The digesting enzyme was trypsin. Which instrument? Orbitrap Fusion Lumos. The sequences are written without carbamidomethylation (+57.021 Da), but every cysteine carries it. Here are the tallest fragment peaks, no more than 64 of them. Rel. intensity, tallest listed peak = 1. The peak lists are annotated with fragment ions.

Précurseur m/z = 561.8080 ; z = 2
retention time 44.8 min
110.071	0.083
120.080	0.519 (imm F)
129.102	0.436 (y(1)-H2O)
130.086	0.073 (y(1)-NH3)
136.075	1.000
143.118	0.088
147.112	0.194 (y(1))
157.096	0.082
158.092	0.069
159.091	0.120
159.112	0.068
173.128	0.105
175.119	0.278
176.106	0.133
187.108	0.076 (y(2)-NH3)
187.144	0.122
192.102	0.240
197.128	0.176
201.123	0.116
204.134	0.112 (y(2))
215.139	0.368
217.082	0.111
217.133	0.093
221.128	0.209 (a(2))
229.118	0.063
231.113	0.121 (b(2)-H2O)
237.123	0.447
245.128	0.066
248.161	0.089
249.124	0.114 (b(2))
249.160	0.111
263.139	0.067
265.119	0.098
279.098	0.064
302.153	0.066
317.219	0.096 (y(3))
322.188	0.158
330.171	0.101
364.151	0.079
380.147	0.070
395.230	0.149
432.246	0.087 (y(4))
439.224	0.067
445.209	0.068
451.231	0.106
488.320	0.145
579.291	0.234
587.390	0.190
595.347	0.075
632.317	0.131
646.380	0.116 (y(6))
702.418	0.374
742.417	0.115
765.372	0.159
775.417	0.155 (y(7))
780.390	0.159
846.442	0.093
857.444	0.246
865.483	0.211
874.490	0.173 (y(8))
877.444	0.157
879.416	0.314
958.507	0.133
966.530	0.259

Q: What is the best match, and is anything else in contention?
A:
#1 FTVETIDIGK: very strong, 99%

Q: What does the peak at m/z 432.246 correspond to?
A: m/z 432.246 = y(4); the last 4 residues (DIGK), charge 1+.

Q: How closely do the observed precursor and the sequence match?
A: Error +4.1 ppm vs. calculated m/z 561.8057.

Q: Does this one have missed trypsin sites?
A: Missed sites: 0.